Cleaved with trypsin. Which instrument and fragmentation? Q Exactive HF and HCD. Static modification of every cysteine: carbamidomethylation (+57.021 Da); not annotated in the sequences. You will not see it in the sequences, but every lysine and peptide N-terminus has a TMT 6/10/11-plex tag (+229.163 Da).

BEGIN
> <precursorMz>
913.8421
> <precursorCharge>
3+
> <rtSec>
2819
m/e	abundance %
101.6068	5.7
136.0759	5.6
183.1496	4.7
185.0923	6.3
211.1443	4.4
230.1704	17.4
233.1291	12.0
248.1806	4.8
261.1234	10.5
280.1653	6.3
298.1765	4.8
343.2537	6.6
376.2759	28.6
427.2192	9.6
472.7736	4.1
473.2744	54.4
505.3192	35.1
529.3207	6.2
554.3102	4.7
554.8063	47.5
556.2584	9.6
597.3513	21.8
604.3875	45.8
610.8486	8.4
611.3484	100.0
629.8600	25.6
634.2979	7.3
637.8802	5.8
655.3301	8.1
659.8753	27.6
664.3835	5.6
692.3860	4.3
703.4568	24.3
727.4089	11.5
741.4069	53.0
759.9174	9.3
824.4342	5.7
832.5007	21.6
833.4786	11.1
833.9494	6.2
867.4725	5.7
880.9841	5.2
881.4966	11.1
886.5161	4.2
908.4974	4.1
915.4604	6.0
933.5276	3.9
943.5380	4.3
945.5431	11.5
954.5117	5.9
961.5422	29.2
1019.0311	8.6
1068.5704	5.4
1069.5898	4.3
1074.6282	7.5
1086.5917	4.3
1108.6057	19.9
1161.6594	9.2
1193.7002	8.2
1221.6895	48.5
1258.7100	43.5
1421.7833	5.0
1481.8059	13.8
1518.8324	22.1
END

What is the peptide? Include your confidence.
NKEDYIPYPSIEEVVEK
Probability: 99%

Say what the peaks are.
- y1, 376.28
- y2, 505.32
- y3, 604.39
- y4, 703.46
- y5, 832.50
- y6, 961.54
- y7, 1074.63
- y8, 1161.66
- y9, 1258.71
- y9^2+, 629.86
- y10, 1421.78
- y11, 1518.83
- y11^2+, 759.92
- b4, 945.54
- b4^2+, 473.27
- b5, 1108.61
- b5^2+, 554.81
- b6, 1221.69
- b6^2+, 611.35
- b7^2+, 659.88
- b8, 1481.81
- b8^2+, 741.41
- b12^2+, 954.51
- b13^2+, 1019.03
- b14^2+, 1068.57
- y6-18, 943.54
- b11-18^2+, 880.98
- a6, 1193.70
- int IP-28, 183.15
- int PS, 185.09
- int IP, 211.14
- int PY-28, 233.13
- int PY, 261.12
- int PSI-18, 280.17
- int PSI, 298.18
- int PSIE, 427.22
- int PSIEE, 556.26
- int PSIEEV, 655.33
- Imm-Y, 136.08
- tag ion, 230.17

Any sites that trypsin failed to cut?
Yes, 1; the enzyme did not cut after K2.